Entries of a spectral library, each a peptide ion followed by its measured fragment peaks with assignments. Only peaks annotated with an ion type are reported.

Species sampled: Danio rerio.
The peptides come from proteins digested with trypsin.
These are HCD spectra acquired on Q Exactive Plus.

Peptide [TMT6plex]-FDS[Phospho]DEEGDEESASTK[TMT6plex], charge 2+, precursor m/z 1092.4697
- 1594.688 (2) [y13-H3PO4]
- 1525.664 (3) [y12]
- 1410.642 (4) [y11]
- 1392.628 (3) [y11-H2O]
- 1364.524 (2) [b10-H3PO4]
- 1281.597 (2) [y10]
- 1263.581 (3) [y10-H2O]
- 1204.423 (3) [b8]
- 1152.555 (6) [y9]
- 1106.443 (6) [b8-H3PO4]
- 1083.450 (6) [prec-H2O^2]
- 1043.470 (100) [prec-H3PO4^2]
- 1032.371 (2) [b6]
- 980.507 (9) [y7]
- 962.498 (3) [y7-H2O]
- 934.397 (3) [b6-H3PO4]
- 903.329 (2) [b5]
- 851.464 (4) [y6]
- 805.355 (2) [b5-H3PO4]
- 774.289 (3) [b4]
- 722.422 (6) [y5]
- 676.313 (8) [b4-H3PO4]
- 635.390 (4) [y4]
- 564.354 (6) [y3]
- 561.286 (6) [b3-H3PO4]
- 492.264 (15) [b2]
- 477.322 (6) [y2]
- 377.238 (5) [b1]
- 376.275 (11) [y1]
- 349.243 (2) [a1]
- 230.170 (22) [cleaved tag]
Probability correct: 99%

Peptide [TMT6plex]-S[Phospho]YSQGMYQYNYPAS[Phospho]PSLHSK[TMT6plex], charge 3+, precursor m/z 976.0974
- 1433.628 (8) [b10-H3PO4]
- 1254.505 (13) [b8]
- 1232.616 (8) [y9]
- 1156.525 (11) [b8-H3PO4]
- 1134.643 (50) [y9-H3PO4]
- 1126.443 (14) [b7]
- 1037.589 (12) [y8-H3PO4]
- 1028.467 (11) [b7-H3PO4]
- 966.554 (24) [y7-H3PO4]
- 963.381 (35) [b6]
- 897.533 (31) [y6]
- 865.403 (17) [b6-H3PO4]
- 832.341 (16) [b5]
- 800.481 (8) [y5]
- 757.308 (9) [b4-H2O]
- 734.365 (7) [b5-H3PO4]
- 713.449 (11) [y4]
- 649.356 (17) [y10-H3PO4^2]
- 616.813 (20) [y9^2]
- 600.365 (44) [y3]
- 567.825 (67) [y9-H3PO4^2]
- 483.781 (74) [y7-H3PO4^2]
- 463.306 (49) [y2]
- 462.253 (8) [b2-H3PO4]
- 449.270 (41) [y6^2]
- 397.168 (8) [b1]
- 376.275 (30) [y1]
- 336.095 (7) [int. PAS[Phospho]]
- 300.686 (18) [y3^2]
- 292.128 (32) [int. YQ]
- 278.113 (13) [int. YN]
- 250.118 (8) [int. YN-CO]
- 230.170 (46) [cleaved tag]
- 136.075 (100) [imm. Y]
- 110.071 (21) [imm. H]
- 101.071 (9) [imm. Q]
Probability correct: 90%

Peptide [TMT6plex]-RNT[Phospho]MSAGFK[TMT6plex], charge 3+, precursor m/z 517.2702
- 869.470 (8) [y6]
- 738.430 (11) [y5]
- 720.420 (3) [y5-H2O]
- 651.399 (11) [y4]
- 583.346 (2) [b3-H3PO4]
- 580.362 (21) [y3]
- 523.342 (7) [y2]
- 511.264 (6) [prec-H2O^3]
- 484.609 (100) [prec-H3PO4^3]
- 476.715 (2) [b6-H2O^2]
- 465.242 (2) [b7-H3PO4^2]
- 450.202 (3) [b5^2]
- 441.196 (8) [b5-H2O^2]
- 436.732 (3) [b6-H3PO4^2]
- 401.213 (5) [b5-H3PO4^2]
- 376.274 (17) [y1]
- 357.698 (14) [b4-H3PO4^2]
- 341.165 (7) [b3^2]
- 292.178 (42) [b3-H3PO4^2]
- 262.174 (2) [y2^2]
- 250.659 (6) [b2^2]
- 230.169 (15) [cleaved tag]
- 193.638 (5) [b1^2]
- 120.080 (6) [imm. F]
- 104.053 (3) [imm. M]
Probability correct: 99%